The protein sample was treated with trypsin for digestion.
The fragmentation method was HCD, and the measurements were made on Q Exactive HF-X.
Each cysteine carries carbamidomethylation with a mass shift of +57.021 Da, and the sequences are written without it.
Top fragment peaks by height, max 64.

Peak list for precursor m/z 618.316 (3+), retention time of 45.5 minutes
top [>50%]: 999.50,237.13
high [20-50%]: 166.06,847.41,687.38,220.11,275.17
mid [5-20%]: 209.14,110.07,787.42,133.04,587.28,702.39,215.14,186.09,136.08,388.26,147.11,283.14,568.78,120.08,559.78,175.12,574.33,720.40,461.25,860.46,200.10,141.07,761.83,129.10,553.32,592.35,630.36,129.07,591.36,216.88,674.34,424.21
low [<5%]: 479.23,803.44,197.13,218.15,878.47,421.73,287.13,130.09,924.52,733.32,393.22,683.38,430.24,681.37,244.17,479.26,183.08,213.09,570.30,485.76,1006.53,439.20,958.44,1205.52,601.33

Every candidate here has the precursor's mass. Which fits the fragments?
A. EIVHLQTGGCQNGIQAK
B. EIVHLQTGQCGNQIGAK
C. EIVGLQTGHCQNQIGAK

(B)
Count of matched b and y ions: 7 for A, 13 for B and 5 for C.

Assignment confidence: almost certain, 99%
Fragment annotation: y8 (847.41); y7 (687.38); y3 (275.17); imm. H (110.07); imm. C(cam) (133.04); b6-H2O (702.39); a2 (215.14); y4 (388.26); y1 (147.11); b5-H2O (574.33); b6 (720.40); b4-H2O (461.25); b8-H2O (860.46); y1-H2O (129.10); b5 (592.35); y6 (630.36); y8(2+) (424.21); b7-H2O (803.44); y2 (218.15); b8 (878.47); QTG internal (287.13); y1-NH3 (130.09); b4 (479.26); b9 (1006.53); y9-NH3 (958.44)